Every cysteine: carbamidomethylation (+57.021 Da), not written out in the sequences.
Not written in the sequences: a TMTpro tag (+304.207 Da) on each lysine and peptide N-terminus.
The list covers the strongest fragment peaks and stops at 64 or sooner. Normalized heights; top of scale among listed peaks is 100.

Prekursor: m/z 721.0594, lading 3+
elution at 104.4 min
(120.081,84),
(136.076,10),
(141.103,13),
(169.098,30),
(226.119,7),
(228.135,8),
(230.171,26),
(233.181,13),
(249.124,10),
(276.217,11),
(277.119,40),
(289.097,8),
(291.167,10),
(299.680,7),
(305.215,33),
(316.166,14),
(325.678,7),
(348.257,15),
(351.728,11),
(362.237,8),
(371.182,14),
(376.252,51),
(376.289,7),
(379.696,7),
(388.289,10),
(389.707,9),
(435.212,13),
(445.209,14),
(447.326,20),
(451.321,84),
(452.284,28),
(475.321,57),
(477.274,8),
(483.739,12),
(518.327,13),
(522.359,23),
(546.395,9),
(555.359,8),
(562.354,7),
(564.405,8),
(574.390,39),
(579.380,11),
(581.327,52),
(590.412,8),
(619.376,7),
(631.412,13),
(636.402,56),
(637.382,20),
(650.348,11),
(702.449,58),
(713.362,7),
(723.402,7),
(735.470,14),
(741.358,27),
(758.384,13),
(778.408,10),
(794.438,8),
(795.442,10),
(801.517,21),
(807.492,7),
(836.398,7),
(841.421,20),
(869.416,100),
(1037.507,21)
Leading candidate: FECQPAFELVGQK
Chance of being right: 99%
PTMs: only the fixed ones
Chemical formula: C86[13C]14H155N19[15N]4O27S
Calculated mass: 2160.1535 Da
Mass error: +1.3 ppm
Intensity explained: 44%
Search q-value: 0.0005
Organism: Rattus norvegicus
Neutral mass: 2160.156 Da
Order not fixed by the main ion series: P5-A6, F7-L9
Fragment ions: 120.081: immonium F; 305.215: whole tag; 316.166: int(PAF); 445.209: int(PAFE); 451.321: y1; 452.284: b1; 562.354: y2-NH3; 579.380: y2; 581.327: b2; 619.376: y3-NH3; 636.402: y3; 713.362: a3; 735.470: y4; 741.358: b3; 841.421: a4; 869.416: b4; 1037.507: b6

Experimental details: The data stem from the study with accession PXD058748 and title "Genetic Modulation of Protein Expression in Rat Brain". organism=Rattus norvegicus. The sample: material: whole brain. The digesting enzyme was trypsin. Instrument = Orbitrap Fusion; fragmentation = HCD.